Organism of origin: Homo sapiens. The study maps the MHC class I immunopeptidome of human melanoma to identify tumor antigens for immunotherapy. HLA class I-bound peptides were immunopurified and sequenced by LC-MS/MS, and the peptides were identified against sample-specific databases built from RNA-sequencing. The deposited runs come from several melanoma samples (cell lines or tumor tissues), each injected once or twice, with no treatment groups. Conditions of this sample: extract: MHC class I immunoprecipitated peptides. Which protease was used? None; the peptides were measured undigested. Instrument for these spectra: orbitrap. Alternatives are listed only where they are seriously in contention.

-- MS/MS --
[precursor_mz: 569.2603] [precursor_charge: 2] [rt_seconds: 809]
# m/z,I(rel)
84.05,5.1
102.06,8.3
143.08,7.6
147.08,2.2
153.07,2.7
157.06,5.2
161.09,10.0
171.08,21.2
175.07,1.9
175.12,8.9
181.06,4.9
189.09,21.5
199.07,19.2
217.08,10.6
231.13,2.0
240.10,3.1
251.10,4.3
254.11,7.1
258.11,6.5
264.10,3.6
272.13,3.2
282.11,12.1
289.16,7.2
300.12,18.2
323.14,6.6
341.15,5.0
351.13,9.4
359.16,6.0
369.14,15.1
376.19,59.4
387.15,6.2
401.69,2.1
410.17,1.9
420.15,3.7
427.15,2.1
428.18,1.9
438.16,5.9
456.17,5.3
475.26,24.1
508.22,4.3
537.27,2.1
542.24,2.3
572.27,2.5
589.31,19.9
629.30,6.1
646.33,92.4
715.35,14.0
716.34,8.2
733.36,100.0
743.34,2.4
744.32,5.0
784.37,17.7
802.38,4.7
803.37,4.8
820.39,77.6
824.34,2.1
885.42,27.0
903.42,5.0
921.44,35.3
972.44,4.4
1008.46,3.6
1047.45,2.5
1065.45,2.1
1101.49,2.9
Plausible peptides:
1. ESTSSGNVSNR (high)
Modifications: none
Calculated monoisotopic mass: 1136.5058 Da
Precursor mass error: +0.2 ppm
Intensity explained: 73%
Bonds covered: 10 of 10
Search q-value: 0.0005
Precursor neutral mass: 1136.506 Da
Annotation:
175.12  y(1)
289.16  y(2)
376.19  y(3)
475.26  y(4)
589.31  y(5)
646.33  y(6)
733.36  y(7)
820.39  y(8)
921.44  y(9)
1008.46  y(10)
217.08  b(2)
359.16  y(3)-NH3
572.27  y(5)-NH3
629.30  y(6)-NH3
715.35  y(7)-H2O
716.34  y(7)-NH3
802.38  y(8)-H2O
803.37  y(8)-NH3
401.69  y(8)-H2O^2
903.42  y(9)-H2O
199.07  b(2)-H2O
300.12  b(3)-H2O
387.15  b(4)-H2O
744.32  b(8)-H2O
102.06  a(1)
189.09  a(2)
147.08  internal SS-CO
157.06  internal SS-H2O
175.07  internal SS
84.05  immonium E-H2O